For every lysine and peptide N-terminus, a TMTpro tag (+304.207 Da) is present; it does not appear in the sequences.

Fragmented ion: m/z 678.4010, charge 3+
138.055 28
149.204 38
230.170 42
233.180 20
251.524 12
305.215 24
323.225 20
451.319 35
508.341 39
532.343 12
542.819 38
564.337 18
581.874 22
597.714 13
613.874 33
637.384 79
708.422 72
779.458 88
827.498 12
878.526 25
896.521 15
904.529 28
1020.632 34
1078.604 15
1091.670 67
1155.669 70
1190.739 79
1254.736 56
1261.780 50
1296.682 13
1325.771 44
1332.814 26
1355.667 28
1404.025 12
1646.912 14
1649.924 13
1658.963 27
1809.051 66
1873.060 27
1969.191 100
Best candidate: KAM(+15.99)EAVAAQ(+0.98)GK (0.99)
Calculated monoisotopic mass: 2032.1808 Da | Error: +0.2 ppm | Measured neutral mass: 2032.181 Da
Fragment ions: whole tag = 305.215, y1 = 451.319, y2 = 508.341, b4(2+) = 542.819, y3 = 637.384, y4 = 708.422, y5 = 779.458, y6 = 878.526, b4-CH4SO = 1020.632, y8 = 1078.604, b5-CH4SO = 1091.670, b5 = 1155.669, b6-CH4SO = 1190.739, b6 = 1254.736, b7-CH4SO = 1261.780, y10 = 1296.682, b7 = 1325.771, b8-CH4SO = 1332.814

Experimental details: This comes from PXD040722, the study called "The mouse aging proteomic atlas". This sample is of Mus musculus origin. Recorded for this sample: strain: C57BL/6J; genotype: wild type; mixed in run: ages 6, 15, 24 and 30 months. The enzyme used for digestion was trypsin. Tandem mass spectra were obtained on Orbitrap Fusion Lumos.